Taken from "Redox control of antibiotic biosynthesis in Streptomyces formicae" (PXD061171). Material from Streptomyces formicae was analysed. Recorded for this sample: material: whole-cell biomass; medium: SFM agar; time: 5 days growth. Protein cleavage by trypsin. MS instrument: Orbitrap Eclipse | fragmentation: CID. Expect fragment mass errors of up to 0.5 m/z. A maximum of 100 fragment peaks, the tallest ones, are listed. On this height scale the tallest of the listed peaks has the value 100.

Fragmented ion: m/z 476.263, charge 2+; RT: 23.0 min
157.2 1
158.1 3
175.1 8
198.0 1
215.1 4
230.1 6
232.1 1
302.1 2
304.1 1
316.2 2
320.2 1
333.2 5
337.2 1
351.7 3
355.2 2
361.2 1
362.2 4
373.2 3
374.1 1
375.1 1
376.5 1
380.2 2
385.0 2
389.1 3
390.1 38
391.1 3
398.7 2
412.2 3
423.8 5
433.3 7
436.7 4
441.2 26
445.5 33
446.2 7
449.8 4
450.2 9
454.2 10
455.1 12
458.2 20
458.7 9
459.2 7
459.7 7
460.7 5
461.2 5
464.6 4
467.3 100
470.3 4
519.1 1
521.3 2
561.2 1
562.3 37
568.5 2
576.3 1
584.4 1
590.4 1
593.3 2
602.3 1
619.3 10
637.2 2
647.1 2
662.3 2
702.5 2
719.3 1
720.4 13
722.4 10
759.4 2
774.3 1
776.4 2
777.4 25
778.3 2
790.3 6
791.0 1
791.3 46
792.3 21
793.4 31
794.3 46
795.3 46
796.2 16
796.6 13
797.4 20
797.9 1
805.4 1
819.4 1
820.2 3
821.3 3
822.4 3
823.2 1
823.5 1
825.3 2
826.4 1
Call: [TMTpro]-GAEGTGR
Match confidence: 0.99
Calculated mass: 950.5106 Da | Matched intensity: 34% | Order not fixed by the main ion series: none
Explained peaks: 175.1 -> y(1) +R, 333.2 -> y(3) +TG, 390.1 -> y(4) +G, 362.2 -> b(1) +[TMTpro]-G, 433.3 -> b(2) +A, 562.3 -> b(3) +E, 619.3 -> b(4) +G, 720.4 -> b(5) +T, 777.4 -> b(6) +G, 158.1 -> y(1)-NH3, 215.1 -> y(2)-NH3, 373.2 -> y(4)-NH3, 759.4 -> b(6)-H2O, 467.3 -> prec-H2O^2+, 374.1 -> y(4)-NH3 isotope, 391.1 -> y(4) isotope, 778.3 -> b(6) isotope